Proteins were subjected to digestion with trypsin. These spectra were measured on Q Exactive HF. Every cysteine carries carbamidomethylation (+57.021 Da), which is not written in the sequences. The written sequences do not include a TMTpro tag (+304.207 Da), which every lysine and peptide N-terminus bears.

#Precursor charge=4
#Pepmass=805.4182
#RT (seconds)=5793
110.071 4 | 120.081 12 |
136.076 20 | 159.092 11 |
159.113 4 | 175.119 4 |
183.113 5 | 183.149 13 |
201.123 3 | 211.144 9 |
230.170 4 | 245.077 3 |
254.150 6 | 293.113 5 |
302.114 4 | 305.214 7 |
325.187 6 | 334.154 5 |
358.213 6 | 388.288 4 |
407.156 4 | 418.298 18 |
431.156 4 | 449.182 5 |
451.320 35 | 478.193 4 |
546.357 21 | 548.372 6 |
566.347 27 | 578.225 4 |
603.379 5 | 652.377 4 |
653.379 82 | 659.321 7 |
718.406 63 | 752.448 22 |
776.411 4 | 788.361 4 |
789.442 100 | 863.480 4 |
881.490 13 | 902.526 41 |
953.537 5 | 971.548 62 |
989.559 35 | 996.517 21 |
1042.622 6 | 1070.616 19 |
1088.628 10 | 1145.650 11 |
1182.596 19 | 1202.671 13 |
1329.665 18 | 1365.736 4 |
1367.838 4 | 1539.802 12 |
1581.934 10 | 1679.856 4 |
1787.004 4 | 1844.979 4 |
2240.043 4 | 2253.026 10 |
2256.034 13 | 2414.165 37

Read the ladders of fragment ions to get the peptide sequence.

The precursor ion (m/z 805.4182, charge 4+) has a neutral mass of 3217.644 Da.

The y series goes from the C-terminus, and its starting value is water plus a proton (19.018):
y1 451.320: +432.302 = K(+304.21)
y2 566.347: +115.027 = D
y3 653.379: +87.032 = S
y4 752.448: +99.069 = V
y5 881.490: +129.042 = E
y6 996.517: +115.027 = D
y7 1182.596: +186.079 = W
y8 1329.665: +147.069 = F
y10 1539.802: +210.137 = maybe L/I + P; order not shown
Delta mass, final y ion to intact peptide (MH+): 1678.85 = residues not identified by this step

Take a proton (1.007) as the start and read the b series from the N-terminus:
b1 418.298: +417.291 = L/I with the terminal +304.21
b2 546.357: +128.059 = Q
b3 603.379: +57.022 = G
b4 718.406: +115.027 = D
b5 789.442: +71.036 = A
b6 902.526: +113.084 = L/I
b7 989.559: +87.033 = S
b8 1088.628: +99.069 = V
b9 1145.650: +57.022 = G
b10 1202.671: +57.021 = G
b11 1365.736: +163.065 = Y
b 1679.856: +314.120 = maybe Q + W; order not shown

So far the sequence reads LQGDALSVGGY<314.120><210.137>FWDEVSDK, with masses in place of the unread parts. L = Leu or Ile.

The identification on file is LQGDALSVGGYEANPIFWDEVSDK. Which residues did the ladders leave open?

- EAN: calculated 314.123, observed 314.120
- PI: calculated 210.137, observed 210.137
Total: 3217.643 Da calculated, 3217.644 Da from the precursor.

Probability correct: 0.99
Ion assignments:
789.442 b5
653.379 y3
718.406 b4
971.548 b7-H2O
902.526 b6
989.559 b7
451.320 y1
566.347 y2
752.448 y4
546.357 b2
996.517 y6
136.076 imm(Y)
1182.596 y7
1070.616 b8-H2O
418.298 b1
1329.665 y8
1202.671 b10
881.490 y5
183.149 PI-CO internal
120.081 imm(F)
1539.802 y10
1145.650 b9
159.092 imm(W)
1088.628 b8
211.144 PI internal
659.321 PIFWD internal
305.214 intact tag
358.213 PIF internal
325.187 NPI internal
183.113 LS-H2O internal
449.182 FWD internal
603.379 b3
293.113 YE internal
334.154 FW internal
302.114 WD internal
788.361 PIFWDE internal
1679.856 b14
1365.736 b11
478.193 YEAN internal
431.156 WDE internal
407.156 GGYE internal
863.480 y5-H2O
578.225 FWDE internal
245.077 DE internal
201.123 LS internal